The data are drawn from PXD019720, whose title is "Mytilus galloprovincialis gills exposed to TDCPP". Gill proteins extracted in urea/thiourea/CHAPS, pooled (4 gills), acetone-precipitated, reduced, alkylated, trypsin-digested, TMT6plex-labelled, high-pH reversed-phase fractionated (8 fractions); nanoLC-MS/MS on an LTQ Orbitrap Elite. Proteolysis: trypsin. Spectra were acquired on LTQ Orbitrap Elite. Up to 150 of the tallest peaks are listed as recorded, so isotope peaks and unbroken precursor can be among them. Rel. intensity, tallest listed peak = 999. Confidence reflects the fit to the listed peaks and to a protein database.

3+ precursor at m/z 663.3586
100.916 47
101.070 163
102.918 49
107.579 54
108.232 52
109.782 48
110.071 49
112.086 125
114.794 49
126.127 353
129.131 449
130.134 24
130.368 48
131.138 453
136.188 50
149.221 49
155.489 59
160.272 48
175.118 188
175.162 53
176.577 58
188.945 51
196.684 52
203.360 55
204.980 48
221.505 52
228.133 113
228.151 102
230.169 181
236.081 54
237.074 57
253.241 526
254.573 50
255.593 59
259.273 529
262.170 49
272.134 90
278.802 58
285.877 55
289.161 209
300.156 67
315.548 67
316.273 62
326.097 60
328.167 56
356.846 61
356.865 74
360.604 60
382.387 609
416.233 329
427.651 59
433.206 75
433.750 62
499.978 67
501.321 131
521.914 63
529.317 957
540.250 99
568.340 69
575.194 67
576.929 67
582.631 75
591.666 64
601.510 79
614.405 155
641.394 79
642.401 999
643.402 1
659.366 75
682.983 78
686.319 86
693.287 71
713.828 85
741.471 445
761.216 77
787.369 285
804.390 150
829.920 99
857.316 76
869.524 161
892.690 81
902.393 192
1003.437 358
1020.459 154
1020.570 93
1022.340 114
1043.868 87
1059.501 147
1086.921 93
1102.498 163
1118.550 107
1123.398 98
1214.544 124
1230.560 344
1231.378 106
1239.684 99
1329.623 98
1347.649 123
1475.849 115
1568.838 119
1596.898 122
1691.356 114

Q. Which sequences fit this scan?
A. (+229.16)-GELIVQVTDTERENR (0.99)

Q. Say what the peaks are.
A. [(175.118, "y1+"), (289.161, "y2+"), (804.390, "y6+"), (1020.459, "y8+"), (416.233, "b2+"), (529.317, "b3+"), (642.401, "b4+"), (741.471, "b5+"), (869.524, "b6+"), (272.134, "y2-NH3+"), (686.319, "y5-NH3+"), (787.369, "y6-NH3+"), (902.393, "y7-NH3+"), (1003.437, "y8-NH3+"), (1102.498, "y9-NH3+"), (1230.560, "y10-NH3+"), (1329.623, "y11-NH3+"), (501.321, "a3+"), (614.405, "a4+"), (228.133, "int VQ"), (101.070, "imm(Q)"), (112.086, "imm(R-NH3)"), (230.169, "intact tag"), (126.127, "tag reporter"), (129.131, "tag reporter"), (130.134, "tag reporter"), (131.138, "tag reporter"), (643.402, "b4+ iso1")]

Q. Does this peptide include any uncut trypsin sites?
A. Yes: after R12 (1 in all).

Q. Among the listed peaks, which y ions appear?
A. y1, y2, y6 and y8.

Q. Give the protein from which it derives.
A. Rootletin (MGAL_10B030738, A0A8B6DTX0), residues 918 to 932.

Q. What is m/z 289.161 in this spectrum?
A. The ion observed at m/z 289.161 is y2+. It represents the last 2 residues (NR), charge 1+.